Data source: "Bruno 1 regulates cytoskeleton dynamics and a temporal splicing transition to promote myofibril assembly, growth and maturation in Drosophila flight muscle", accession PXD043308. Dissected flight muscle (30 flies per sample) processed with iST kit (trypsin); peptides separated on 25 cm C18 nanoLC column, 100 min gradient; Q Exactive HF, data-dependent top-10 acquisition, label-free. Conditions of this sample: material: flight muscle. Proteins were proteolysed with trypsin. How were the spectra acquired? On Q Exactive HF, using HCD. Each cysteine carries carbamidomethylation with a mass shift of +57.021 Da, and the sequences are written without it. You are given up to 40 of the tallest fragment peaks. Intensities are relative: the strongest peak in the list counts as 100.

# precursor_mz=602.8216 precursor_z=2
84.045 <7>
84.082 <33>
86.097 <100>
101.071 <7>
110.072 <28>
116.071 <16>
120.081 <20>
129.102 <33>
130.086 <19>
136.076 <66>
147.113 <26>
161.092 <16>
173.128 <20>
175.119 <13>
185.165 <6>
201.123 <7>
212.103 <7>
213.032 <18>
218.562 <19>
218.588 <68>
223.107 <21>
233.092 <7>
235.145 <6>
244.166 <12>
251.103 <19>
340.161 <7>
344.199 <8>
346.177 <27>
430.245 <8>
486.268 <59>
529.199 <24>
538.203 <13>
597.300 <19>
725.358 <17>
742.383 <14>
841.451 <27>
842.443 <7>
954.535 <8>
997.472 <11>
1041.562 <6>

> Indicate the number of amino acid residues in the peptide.
A total of 10 residues.

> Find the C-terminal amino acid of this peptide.
Lysine (K)

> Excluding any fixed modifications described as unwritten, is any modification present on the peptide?
Nope.

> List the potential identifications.
1. YSIVQQPNQK (prob. 99%)

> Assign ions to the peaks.
86.10 (imm(L/I)) | 136.08 (imm(Y)) | 486.27 (y4) | 129.10 (y1-H2O) | 84.08 (imm(K-NH3)) | 346.18 (b3-H2O) | 841.45 (y7) | 147.11 (y1) | 223.11 (a2) | 173.13 (int SI-CO) | 597.30 (y5-NH3) | 251.10 (b2) | 130.09 (y1-NH3) | 725.36 (y6-NH3) | 742.38 (y6) | 954.54 (y8) | 340.16 (int QPN) | 84.05 (imm(Q-NH3)) | 201.12 (int SI) | 233.09 (b2-H2O) | 212.10 (int PN) | 101.07 (imm(Q)) | 1041.56 (y9)